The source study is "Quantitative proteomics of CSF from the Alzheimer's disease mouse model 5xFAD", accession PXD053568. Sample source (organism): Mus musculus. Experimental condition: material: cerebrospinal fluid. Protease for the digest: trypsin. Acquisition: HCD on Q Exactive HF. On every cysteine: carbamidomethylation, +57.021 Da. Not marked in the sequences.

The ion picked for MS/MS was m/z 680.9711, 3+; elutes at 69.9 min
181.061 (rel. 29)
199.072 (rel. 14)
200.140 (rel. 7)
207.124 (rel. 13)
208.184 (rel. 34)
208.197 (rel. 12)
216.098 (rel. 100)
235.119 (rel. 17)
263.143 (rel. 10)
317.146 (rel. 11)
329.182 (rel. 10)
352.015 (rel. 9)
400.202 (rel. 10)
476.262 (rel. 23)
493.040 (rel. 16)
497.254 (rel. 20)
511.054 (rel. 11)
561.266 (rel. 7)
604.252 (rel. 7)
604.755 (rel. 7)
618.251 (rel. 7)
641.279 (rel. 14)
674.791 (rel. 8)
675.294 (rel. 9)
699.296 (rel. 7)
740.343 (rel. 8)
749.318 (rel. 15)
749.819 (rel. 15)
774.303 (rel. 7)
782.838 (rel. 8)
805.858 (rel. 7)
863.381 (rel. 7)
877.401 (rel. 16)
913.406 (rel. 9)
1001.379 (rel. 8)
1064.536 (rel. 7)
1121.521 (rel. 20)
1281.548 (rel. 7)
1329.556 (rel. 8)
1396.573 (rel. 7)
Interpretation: SQTNLTDCPFHDQPHLM - 99%
Mods: only the fixed ones; Molecular formula: C86H129N25O29S2; Calculated monoisotopic mass: 2039.8829 Da; Mass error: +4.2 ppm; Share of listed intensity explained: 64%; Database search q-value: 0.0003; Protein match: Cystatin-C (Cst3, P21460); Measured neutral mass: 2039.891 Da; Termini: one end was not made by the enzyme; Order taken from the database: S1-Q2, P9-F10, D12-Q13, L16-M17
Interpreted peaks:
* 263.14 = y2
* 400.20 = y3
* 497.25 = y4
* 740.34 = y6
* 877.40 = y7
* 1121.52 = y9
* 561.27 = y9++
* 1281.55 = y10
* 641.28 = y10++
* 1396.57 = y11
* 749.32 = y12++
* 805.86 = y13++
* 913.41 = y15++
* 216.10 = b2
* 317.15 = b3
* 199.07 = b2-NH3
* 675.29 = p-NH3+++
* 207.12 = int(PH-CO)
* 235.12 = int(PH)
* 329.18 = int(TNL)
* 476.26 = int(QPHL)
* 749.82 = y12++ M+1